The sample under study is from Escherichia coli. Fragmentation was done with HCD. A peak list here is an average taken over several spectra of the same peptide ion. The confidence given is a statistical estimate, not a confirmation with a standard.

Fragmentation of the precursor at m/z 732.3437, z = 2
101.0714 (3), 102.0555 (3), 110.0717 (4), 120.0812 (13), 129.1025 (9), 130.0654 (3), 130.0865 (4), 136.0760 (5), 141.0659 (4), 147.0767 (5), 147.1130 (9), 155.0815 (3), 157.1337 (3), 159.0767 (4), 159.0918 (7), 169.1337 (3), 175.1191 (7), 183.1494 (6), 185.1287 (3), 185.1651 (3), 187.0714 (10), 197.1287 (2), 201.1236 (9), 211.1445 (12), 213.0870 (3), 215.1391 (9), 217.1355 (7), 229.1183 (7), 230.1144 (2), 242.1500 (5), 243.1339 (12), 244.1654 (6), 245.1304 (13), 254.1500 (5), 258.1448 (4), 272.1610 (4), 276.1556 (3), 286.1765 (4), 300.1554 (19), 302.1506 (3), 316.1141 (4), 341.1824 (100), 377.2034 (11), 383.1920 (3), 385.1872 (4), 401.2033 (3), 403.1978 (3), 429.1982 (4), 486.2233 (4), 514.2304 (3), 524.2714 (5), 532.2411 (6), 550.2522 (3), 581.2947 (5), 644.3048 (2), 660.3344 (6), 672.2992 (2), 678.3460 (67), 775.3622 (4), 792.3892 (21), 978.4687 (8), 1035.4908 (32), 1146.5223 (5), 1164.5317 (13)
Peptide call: ADLEGWNPGFTEK (confidence 99%)
Mods: none
Chemical formula: C66H94N16O22
Theoretical neutral mass: 1462.6729 Da
Bonds covered: 11 of 12
Interpreted peaks: 102.06 imm(E) | 120.08 imm(F) | 129.10 y1-H2O | 130.09 y1-NH3 | 147.11 y1 | 155.08 int PG | 159.08 a2 | 159.09 imm(W) | 187.07 b2 | 201.12 int DL-CO | 215.14 int LE-CO | 229.12 int DL | 243.13 int LE | 258.14 y2-H2O | 272.16 a3 | 276.16 y2 | 300.16 b3 | 302.15 int PGF | 377.20 y3 | 401.20 a4 | 403.20 int PGFT | 429.20 b4 | 486.22 b5 | 524.27 y4 | 532.24 int PGFTE | 581.29 y5 | 644.30 a6 | 660.33 y6-H2O | 672.30 b6 | 678.35 y6 | 775.36 y7-NH3 | 792.39 y7 | 978.47 y8 | 1035.49 y9 | 1146.52 y10-H2O | 1164.53 y10